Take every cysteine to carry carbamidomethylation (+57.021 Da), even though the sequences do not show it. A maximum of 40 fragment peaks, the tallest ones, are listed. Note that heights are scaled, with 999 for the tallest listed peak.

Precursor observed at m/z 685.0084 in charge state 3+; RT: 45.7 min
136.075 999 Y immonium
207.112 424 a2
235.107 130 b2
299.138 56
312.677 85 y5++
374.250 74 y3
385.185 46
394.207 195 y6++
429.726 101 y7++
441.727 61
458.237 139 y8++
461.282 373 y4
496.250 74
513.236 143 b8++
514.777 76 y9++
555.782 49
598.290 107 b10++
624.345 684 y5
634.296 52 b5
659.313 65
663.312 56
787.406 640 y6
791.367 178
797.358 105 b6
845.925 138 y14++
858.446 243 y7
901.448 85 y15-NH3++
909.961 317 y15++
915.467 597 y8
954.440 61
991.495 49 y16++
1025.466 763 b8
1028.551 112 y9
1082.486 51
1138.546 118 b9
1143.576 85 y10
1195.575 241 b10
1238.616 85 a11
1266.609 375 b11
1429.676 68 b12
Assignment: AYQDRYLDLGAYYSARK, probability 99%
Molecular formula: C93H137N25O28
Calculated monoisotopic mass: 2052.0065 Da
Backbone bonds with an ion: 13 of 16
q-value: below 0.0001
Protein's organism: Mus musculus
Observed mass: 2052.003 Da
Order not fixed by the main ion series: D4-R5, A15-K17

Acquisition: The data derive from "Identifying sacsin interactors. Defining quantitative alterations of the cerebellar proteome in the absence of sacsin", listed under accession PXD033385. Organisms in this study: Homo sapiens and Mus musculus. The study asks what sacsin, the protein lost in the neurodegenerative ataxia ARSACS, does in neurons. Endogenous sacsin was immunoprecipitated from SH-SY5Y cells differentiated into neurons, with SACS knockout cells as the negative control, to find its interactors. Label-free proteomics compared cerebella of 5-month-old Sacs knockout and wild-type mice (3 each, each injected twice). The digestion used trypsin. Precursor fragmentation: HCD.